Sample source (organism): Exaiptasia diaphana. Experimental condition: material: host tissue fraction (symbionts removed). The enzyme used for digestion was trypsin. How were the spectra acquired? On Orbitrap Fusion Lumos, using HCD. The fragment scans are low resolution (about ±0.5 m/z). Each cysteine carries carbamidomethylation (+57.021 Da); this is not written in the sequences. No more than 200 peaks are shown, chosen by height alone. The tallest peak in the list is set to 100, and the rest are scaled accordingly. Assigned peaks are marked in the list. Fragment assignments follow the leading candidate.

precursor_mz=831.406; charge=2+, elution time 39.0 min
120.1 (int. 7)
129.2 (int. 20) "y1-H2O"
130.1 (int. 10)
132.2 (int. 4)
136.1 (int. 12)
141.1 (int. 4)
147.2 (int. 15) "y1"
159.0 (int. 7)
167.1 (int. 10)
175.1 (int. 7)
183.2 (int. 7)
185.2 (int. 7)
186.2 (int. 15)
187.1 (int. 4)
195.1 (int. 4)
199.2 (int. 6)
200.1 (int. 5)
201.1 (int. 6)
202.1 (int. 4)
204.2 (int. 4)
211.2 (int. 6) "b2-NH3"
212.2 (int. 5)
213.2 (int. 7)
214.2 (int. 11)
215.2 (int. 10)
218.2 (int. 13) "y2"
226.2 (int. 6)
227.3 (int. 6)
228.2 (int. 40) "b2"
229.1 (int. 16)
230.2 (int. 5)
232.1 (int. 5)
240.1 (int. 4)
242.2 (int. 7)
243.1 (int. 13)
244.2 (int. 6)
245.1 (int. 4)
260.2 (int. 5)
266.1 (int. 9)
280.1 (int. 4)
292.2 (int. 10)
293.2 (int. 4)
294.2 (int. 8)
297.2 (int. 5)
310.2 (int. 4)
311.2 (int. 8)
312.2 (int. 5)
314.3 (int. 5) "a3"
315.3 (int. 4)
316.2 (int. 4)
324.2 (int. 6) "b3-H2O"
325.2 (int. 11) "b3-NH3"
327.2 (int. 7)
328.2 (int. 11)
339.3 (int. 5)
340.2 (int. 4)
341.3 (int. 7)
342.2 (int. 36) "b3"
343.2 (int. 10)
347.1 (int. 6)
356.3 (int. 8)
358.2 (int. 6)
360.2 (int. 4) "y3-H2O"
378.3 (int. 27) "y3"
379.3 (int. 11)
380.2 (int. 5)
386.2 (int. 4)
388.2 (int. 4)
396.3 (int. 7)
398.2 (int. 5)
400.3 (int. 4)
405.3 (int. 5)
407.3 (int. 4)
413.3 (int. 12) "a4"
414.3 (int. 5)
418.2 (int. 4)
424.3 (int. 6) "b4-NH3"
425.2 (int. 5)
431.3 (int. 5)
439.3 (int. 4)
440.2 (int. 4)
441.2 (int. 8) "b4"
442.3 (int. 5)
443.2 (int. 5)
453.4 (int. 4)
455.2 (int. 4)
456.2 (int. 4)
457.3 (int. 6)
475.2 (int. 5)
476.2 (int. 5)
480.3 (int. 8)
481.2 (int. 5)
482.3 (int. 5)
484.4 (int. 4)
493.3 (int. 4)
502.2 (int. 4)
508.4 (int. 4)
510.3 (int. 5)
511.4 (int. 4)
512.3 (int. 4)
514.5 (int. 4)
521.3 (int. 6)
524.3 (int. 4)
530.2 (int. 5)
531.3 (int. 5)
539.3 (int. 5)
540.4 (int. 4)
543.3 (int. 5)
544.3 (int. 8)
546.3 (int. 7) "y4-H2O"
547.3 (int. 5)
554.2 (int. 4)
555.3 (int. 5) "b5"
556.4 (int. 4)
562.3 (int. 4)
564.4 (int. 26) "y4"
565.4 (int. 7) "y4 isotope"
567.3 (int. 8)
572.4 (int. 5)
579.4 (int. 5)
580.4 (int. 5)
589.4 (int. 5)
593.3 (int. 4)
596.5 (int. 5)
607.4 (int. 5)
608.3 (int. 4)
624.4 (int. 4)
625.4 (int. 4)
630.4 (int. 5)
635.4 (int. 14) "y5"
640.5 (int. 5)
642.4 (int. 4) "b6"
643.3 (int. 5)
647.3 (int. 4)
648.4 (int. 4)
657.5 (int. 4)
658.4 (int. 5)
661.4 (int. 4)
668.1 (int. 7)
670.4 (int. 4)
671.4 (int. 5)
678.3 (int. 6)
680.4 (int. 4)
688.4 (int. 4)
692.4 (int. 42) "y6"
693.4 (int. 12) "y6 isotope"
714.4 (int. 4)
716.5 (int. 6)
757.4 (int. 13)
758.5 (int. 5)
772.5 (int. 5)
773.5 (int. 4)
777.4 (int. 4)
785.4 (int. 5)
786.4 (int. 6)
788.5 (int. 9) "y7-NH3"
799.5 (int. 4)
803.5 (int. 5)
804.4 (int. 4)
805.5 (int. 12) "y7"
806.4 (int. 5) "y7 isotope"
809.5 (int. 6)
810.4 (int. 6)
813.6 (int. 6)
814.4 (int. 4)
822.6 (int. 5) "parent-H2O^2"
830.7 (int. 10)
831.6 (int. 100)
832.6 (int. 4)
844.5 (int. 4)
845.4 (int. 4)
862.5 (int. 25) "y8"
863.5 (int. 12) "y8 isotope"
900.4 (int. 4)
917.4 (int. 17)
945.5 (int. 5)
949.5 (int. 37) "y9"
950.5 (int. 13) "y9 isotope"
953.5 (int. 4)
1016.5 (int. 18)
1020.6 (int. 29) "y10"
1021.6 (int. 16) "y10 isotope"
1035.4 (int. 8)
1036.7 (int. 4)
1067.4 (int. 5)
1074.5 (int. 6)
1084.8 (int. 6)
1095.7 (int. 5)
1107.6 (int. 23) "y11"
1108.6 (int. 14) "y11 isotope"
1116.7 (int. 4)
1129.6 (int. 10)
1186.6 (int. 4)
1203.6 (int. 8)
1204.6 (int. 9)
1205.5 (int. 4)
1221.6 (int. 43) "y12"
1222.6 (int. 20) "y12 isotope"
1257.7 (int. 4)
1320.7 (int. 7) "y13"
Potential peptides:
1. LNNVNSASGIGAWCAK - confident
Modified residues: only the fixed ones | Chemical formula: C70H112N22O23S | Monoisotopic mass: 1660.7991 Da | Bonds covered: 14 of 15 | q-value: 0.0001 | Stretches of unproven order: L1-N2